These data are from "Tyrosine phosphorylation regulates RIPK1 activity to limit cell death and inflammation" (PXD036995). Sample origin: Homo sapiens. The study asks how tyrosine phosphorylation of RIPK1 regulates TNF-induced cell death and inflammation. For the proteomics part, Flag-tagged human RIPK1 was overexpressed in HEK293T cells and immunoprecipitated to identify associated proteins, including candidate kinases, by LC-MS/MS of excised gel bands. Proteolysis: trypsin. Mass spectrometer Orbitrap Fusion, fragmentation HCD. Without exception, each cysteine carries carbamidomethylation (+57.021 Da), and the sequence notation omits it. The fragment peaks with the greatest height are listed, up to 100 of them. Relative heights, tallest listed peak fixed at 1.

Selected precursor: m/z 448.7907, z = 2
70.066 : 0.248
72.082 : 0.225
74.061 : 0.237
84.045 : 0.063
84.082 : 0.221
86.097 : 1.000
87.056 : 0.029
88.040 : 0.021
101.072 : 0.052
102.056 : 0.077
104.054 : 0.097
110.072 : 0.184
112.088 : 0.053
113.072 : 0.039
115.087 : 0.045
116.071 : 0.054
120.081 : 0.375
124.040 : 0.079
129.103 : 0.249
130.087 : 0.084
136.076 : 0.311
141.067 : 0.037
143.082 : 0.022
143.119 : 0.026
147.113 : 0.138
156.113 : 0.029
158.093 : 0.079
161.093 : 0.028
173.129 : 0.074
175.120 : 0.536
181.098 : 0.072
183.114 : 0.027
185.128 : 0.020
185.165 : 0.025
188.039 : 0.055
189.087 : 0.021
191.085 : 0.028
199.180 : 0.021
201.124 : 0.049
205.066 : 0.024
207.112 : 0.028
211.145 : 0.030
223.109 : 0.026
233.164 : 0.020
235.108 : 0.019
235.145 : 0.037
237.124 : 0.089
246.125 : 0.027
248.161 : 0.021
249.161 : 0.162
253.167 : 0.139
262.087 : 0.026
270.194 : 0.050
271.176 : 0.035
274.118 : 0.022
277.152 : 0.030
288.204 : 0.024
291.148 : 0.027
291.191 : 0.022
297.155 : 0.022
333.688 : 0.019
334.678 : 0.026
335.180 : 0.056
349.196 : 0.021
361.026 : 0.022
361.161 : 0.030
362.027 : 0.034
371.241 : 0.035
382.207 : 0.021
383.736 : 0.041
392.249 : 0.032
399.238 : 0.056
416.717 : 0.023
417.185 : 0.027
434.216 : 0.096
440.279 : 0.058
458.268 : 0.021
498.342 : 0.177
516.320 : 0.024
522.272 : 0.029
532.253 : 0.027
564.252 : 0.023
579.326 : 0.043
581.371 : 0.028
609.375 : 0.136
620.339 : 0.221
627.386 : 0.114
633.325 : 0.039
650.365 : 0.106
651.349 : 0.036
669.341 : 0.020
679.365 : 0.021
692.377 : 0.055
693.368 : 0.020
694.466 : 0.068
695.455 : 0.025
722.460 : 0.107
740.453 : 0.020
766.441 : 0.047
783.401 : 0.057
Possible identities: {"LREPLLR": "98%"}
Calculated monoisotopic mass: 895.5603 Da
Error: +7.3 ppm
Source protein: Mucosa-associated lymphoid tissue lymphoma translocation protein 1 (MALT1, Q9UDY8)
Location: 33-39
Identified fragments:
70.066 immonium P
84.045 immonium E-H2O
86.097 immonium L/I
102.056 immonium E
112.088 immonium R-NH3
158.093 y1-NH3
175.120 y1
253.167 b2-NH3
270.194 b2
271.176 y2-NH3
288.204 y2
371.241 a3
382.207 b3-NH3
383.736 y6-NH3^2+
392.249 y6^2+
399.238 b3
440.279 parent-NH3^2+
498.342 y4
609.375 b5
627.386 y5
694.466 a6
722.460 b6